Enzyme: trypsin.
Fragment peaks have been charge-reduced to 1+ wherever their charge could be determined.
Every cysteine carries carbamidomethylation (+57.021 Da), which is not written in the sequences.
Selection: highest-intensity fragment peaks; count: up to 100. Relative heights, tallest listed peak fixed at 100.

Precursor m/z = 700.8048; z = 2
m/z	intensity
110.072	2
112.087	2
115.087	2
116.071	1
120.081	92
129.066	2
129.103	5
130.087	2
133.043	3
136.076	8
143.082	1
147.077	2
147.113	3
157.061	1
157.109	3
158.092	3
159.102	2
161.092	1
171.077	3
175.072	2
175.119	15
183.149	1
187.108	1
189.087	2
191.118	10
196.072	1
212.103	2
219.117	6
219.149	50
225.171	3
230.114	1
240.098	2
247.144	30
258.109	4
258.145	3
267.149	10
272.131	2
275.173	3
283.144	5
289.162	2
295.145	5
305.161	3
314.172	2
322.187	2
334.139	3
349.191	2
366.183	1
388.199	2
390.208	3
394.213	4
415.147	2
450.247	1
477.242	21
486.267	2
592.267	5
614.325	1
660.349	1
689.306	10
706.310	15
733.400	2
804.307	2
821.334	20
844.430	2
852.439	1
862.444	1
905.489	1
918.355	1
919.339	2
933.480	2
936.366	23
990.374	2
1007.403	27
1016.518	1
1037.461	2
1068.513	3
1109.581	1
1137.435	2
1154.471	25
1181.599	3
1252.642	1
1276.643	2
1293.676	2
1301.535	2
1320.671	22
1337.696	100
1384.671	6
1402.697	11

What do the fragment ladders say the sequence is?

The neutral mass calculated from the precursor m/z 700.8048 and charge 2+ is 1399.595 Da.

y ladder, read from the C-terminal end, beginning with water plus a proton (19.018):
y1 175.119: +156.101 = R
y2 289.162: +114.043 = N
y3 390.208: +101.046 = T
y4 477.242: +87.034 = S
y5 592.267: +115.025 = D
y6 706.310: +114.043 = N
y7 821.334: +115.024 = D
y8 936.366: +115.032 = D
y9 1007.403: +71.037 = A
y10 1154.471: +147.068 = F
y11 1301.535: +147.064 = F
Last y -> MH+ (whole peptide): 99.07 = V

Start at 1.007 (a proton) and follow the b series from the N-terminus:
b2 247.144: +246.137 = possibly F + V
b3 394.213: +147.069 = F

The matching sequence is VFFADDNDSTNR, which has a calculated mass of 1399.600 Da.

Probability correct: 99%
Peak identities: {"175.12": "y1", "289.16": "y2", "390.21": "y3", "477.24": "y4", "592.27": "y5", "706.31": "y6", "821.33": "y7", "936.37": "y8", "1007.40": "y9", "1154.47": "y10", "1301.54": "y11", "247.14": "b2", "394.21": "b3", "157.11": "y1-H2O", "158.09": "y1-NH3", "804.31": "y7-NH3", "918.36": "y8-H2O", "919.34": "y8-NH3", "990.37": "y9-NH3", "1137.44": "y10-NH3", "219.15": "a2", "161.09": "internal-ST-CO", "171.08": "internal-ST-H2O", "189.09": "internal-ST", "267.15": "internal-FF-CO", "295.15": "internal-FF", "334.14": "internal-FAD", "366.18": "internal-FFA", "112.09": "imm R-NH3", "120.08": "imm F"}